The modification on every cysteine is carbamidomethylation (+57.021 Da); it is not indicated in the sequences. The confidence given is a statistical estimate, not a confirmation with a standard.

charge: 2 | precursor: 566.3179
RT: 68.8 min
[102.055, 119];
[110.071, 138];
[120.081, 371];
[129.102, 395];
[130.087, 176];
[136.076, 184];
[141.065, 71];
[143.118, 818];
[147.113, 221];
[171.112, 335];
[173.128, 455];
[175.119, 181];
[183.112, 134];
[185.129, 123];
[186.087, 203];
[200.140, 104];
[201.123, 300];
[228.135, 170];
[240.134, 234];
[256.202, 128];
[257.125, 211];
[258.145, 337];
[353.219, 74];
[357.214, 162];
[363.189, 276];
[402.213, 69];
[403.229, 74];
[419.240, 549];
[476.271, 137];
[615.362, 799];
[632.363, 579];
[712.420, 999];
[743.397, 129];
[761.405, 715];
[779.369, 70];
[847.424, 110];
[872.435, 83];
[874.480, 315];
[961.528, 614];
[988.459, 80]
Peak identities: 143.12 -> a2, 761.41 -> y7, 961.53 -> y9, 632.36 -> y6, 173.13 -> int. LS-CO, 129.10 -> y1-H2O, 258.15 -> b3, 171.11 -> b2, 874.48 -> y8, 201.12 -> int. LS, 363.19 -> y3, 240.13 -> b3-H2O, 147.11 -> y1, 130.09 -> y1-NH3, 357.21 -> int. GVLS, 476.27 -> y4, 183.11 -> int. LS-H2O, 743.40 -> y7-H2O, 102.06 -> imm E, 353.22 -> b4-H2O
Sequences that fit:
1) GLSLEGVLSEK (99%)
Modifications: none
Share of listed intensity explained: 58%
Backbone bonds with an ion: 7 of 10
Measured neutral mass: 1130.621 Da
Order not fixed by the main ion series: G1-L2, G6-V7, S9-E10

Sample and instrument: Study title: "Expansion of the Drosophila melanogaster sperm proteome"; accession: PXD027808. Sample species: Drosophila melanogaster. Experimental condition: strain: w1118; material: sperm from seminal vesicles; time: 7 days old; medium: cornmeal medium. The digest was prepared with trypsin. Run on Q Exactive.